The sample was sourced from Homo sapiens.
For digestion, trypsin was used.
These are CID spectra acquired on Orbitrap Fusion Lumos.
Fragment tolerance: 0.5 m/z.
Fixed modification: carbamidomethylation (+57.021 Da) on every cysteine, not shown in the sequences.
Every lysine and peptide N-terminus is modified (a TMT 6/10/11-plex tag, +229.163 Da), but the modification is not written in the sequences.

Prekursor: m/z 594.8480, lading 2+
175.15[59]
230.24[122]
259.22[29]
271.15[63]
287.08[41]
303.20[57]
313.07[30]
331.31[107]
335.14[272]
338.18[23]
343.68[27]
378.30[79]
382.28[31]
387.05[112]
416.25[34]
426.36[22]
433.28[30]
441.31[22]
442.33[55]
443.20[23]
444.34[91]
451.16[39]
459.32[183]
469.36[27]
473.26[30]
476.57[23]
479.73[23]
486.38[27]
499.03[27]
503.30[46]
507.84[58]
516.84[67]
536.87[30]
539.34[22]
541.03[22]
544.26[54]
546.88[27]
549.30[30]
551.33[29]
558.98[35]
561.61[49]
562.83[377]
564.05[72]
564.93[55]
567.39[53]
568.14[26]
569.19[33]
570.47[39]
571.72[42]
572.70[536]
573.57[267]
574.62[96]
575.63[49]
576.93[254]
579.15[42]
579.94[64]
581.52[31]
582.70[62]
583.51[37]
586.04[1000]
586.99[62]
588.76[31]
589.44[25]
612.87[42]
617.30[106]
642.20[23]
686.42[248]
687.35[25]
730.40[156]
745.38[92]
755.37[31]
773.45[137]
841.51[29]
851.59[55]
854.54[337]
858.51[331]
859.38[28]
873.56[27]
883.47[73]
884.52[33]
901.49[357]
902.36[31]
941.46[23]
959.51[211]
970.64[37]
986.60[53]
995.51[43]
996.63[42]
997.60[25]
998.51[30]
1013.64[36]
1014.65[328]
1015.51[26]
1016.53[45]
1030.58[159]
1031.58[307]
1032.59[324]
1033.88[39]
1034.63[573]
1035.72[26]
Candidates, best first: {"TQINSQLR": "almost certain"}
Monoisotopic mass: 1187.6825 Da
Precursor error: -0.9 ppm
Backbone bonds with an ion: 7 of 7
Protein's organism: Homo sapiens
Neutral mass: 1187.681 Da
Peak assignments:
175.15,y1
271.15,y2-NH3
303.20,a1
331.31,b1
416.25,y3
441.31,b2-H2O
442.33,b2-NH3
459.32,b2
503.30,y4
586.04,precursor-H2O++
617.30,y5
686.42,b4
687.35,b4 iso1
730.40,y6
773.45,b5
841.51,y7-NH3
858.51,y7
859.38,y7 iso1
883.47,b6-H2O
901.49,b6
902.36,b6 iso1
1014.65,b7
1015.51,b7 iso1